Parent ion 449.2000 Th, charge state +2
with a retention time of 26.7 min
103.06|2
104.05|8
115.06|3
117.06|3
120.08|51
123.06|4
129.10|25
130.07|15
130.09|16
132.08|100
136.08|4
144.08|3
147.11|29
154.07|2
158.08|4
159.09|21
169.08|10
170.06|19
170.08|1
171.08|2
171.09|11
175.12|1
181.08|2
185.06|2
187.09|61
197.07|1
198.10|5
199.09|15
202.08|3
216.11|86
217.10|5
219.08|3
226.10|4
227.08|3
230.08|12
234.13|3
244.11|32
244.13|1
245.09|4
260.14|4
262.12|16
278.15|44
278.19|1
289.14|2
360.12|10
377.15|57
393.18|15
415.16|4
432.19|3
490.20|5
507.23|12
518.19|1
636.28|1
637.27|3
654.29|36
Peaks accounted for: 147.11 is y1; 278.15 is y2; 393.18 is y3; 507.23 is y4; 654.29 is y5; 244.11 is b2; 129.10 is y1-H2O; 130.09 is y1-NH3; 260.14 is y2-H2O; 490.20 is y4-NH3; 636.28 is y5-H2O; 637.27 is y5-NH3; 226.10 is b2-H2O; 216.11 is a2; 202.08 is internal ND-CO; 230.08 is internal ND; 234.13 is internal FN-CO; 262.12 is internal FN; 377.15 is internal FND; 104.05 is immonium M; 120.08 is immonium F; 159.09 is immonium W
Best hit: GWFNDMK
Posterior probability: 99%
PTMs: none
Calculated monoisotopic mass: 896.3851 Da
Mass error: +0.4 ppm
Share of listed intensity explained: 61%
Source protein: Hepatitis A virus cellular receptor 1 (HAVCR1, Q96D42)
Precursor neutral mass: 896.385 Da
Order taken from the database: G1-W2

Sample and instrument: Sample organism: Homo sapiens. Digestion: trypsin. Fragmentation: HCD; instrument: Q Exactive.